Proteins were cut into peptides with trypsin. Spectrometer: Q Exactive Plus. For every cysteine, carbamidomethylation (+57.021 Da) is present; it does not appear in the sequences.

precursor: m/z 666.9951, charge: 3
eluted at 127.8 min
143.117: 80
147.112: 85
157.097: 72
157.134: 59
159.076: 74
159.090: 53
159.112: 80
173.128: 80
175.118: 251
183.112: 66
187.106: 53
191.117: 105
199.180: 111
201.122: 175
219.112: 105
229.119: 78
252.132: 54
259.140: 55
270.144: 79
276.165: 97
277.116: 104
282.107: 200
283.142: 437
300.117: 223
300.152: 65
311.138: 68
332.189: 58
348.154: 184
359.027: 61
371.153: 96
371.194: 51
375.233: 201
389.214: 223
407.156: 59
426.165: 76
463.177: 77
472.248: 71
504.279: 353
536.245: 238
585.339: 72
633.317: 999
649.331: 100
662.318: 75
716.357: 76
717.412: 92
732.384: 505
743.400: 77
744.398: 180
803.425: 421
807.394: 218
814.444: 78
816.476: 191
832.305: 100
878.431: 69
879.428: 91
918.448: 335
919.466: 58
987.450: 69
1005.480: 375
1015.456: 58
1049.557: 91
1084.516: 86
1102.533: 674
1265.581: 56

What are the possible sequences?
LSSVAFEYPSDAVEEVTR [99%]

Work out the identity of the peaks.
{"159.112": "int(SV-CO)", "173.128": "a2", "175.118": "y1", "183.112": "b2-H2O", "187.106": "int(SV)", "191.117": "int(AF-CO)", "201.122": "b2", "219.112": "int(AF)", "229.119": "int(VE)", "259.140": "y2-NH3", "270.144": "b3-H2O", "276.165": "y2", "277.116": "int(FE)", "282.107": "int(PSD-H2O)", "300.117": "int(PSD)", "300.152": "int(AVE)", "348.154": "int(AFE)", "371.153": "int(PSDA)", "375.233": "y3", "463.177": "int(YPSD)", "504.279": "y4", "633.317": "y5", "716.357": "b7-H2O", "732.384": "y6", "803.425": "y7", "879.428": "b8-H2O", "918.448": "y8", "1005.480": "y9", "1084.516": "y10-H2O", "1102.533": "y10"}